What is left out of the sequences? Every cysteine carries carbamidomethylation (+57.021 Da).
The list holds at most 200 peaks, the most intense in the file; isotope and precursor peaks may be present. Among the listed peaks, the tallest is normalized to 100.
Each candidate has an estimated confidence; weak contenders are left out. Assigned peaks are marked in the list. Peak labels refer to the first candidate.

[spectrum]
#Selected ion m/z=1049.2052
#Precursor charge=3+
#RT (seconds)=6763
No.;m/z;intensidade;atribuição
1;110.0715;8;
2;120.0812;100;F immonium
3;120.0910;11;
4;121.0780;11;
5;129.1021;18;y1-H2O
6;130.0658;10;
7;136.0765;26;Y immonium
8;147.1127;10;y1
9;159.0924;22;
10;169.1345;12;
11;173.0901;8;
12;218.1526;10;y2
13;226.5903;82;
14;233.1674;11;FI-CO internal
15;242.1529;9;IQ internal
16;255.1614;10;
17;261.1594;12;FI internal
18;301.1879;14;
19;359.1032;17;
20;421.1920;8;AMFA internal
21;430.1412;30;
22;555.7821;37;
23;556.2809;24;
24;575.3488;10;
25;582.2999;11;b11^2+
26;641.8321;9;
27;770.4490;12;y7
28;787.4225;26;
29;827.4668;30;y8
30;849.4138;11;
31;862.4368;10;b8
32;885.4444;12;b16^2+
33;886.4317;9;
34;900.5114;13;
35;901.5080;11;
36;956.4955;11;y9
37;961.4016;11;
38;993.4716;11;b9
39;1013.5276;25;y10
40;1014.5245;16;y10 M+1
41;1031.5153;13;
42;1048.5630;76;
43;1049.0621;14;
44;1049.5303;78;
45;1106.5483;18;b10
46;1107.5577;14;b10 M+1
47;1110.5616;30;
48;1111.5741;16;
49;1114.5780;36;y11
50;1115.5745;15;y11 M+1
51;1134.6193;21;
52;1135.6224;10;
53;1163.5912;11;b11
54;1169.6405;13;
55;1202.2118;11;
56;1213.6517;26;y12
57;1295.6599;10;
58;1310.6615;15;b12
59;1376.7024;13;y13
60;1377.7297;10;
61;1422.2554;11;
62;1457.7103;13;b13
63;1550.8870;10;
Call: N[Deamidated]GRLAMFAMLGFFIQAYVTGEGPVENLAK
ID confidence: fairly confident, 90%
Modified residues: deamidation on N1
Calculated mass: 3144.5776 Da
Share of listed intensity explained: 41%
Bonds covered: 15 of 28
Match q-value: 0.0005
Neutral mass: 3144.594 Da
Stretches of unproven order: N1-A8, I14-A16, P23-L27

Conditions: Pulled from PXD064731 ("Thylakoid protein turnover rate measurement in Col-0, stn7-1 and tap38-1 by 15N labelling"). The sample was prepared from Arabidopsis thaliana. The sample: strain: Col-0; genotype: wild type; treatment: 15N metabolic labelling. The protease here was trypsin. Spectra were recorded on Orbitrap Exploris 240 using HCD fragmentation.